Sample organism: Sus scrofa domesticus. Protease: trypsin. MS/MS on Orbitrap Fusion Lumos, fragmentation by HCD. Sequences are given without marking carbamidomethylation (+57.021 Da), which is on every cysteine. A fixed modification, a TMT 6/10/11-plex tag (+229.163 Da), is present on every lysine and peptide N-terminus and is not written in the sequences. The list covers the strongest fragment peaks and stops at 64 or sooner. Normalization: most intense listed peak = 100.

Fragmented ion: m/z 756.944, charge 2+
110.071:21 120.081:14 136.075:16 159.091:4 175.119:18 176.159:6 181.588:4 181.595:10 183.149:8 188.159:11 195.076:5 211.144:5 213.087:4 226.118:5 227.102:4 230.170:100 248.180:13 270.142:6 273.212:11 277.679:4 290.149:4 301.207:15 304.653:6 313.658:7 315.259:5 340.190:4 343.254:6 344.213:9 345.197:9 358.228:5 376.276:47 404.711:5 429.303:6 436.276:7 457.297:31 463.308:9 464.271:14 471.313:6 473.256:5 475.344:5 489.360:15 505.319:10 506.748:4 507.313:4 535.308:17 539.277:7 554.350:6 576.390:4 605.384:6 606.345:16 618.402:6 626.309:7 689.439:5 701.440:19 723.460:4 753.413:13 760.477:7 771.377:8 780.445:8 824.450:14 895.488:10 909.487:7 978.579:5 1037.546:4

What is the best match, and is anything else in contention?
AYAAFAALEK (confident, 99%)

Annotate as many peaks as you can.
120.081 → imm(F)
136.075 → imm(Y)
230.170 → cleaved tag
273.212 → a1
290.149 → internal-AAF
301.207 → b1
376.276 → y1
436.276 → a2
464.271 → b2
505.319 → y2
507.313 → a3
535.308 → b3
606.345 → b4
618.402 → y3
689.439 → y4
753.413 → b5
760.477 → y5
824.450 → b6
895.488 → b7
978.579 → y7

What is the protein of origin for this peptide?
Interleukin enhancer binding factor 3, 90kDa (ILF3, A0A0B8RSR5), residues 576 to 585.

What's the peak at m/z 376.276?
The annotation at m/z 376.276 is y1, which stands for the last residue (K), charge 1+.

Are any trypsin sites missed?
None.

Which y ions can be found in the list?
y1, y2, y3, y4, y5 and y7.